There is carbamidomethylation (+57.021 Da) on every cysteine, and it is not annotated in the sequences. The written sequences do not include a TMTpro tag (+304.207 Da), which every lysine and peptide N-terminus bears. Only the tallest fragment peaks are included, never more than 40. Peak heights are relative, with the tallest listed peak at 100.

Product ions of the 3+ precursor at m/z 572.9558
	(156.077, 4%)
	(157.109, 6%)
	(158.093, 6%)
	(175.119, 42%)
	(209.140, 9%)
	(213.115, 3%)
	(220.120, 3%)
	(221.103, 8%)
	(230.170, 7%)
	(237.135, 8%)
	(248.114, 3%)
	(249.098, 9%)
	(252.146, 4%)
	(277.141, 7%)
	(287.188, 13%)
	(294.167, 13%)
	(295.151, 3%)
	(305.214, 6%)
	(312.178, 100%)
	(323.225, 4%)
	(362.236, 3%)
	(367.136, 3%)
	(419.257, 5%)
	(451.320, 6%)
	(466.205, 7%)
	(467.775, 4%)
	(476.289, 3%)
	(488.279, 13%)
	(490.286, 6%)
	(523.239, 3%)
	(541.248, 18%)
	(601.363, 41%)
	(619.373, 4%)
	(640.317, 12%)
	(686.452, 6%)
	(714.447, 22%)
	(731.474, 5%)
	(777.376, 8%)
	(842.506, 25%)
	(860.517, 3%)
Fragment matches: {"175.119": "y_1 +R", "312.178": "y_2 +H", "541.248": "y_5 +GGD", "640.317": "y_6 +V", "777.376": "y_7 +H", "362.236": "b_1 +G", "419.257": "b_2 +G", "157.109": "y_1-H2O", "158.093": "y_1-NH3", "294.167": "y_2-H2O", "295.151": "y_2-NH3", "523.239": "y_5-H2O", "488.279": "b_3-H3PO4", "601.363": "b_4-H3PO4", "714.447": "b_5-H3PO4", "842.506": "b_6-H3PO4", "490.286": "b_7-H3PO4^2", "209.140": "internal HV-CO", "237.135": "internal HV", "367.136": "internal GGDH", "305.214": "whole tag"}
First choice: GGS[+79.9663]LLQHVGGDHR (prob. 99%)
Molecular formula: C63[13C]7H115N22[15N]2O24P | Calculated monoisotopic mass: 1715.8429 Da | Error: +1.5 ppm | Intensity explained: 77% | Bond coverage: 7 of 12 | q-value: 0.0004 | Taxon: Mus musculus | Order not fixed by the main ion series: S3-Q6, G9-D11

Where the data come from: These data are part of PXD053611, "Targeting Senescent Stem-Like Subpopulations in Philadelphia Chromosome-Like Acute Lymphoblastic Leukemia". Sample species: Mus musculus. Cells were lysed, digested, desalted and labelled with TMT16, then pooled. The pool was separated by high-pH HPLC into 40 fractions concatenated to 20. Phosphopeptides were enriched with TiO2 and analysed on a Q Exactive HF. The protein sample was treated with trypsin for digestion. Mass spectrometer: Q Exactive HF. Fragmentation method: HCD.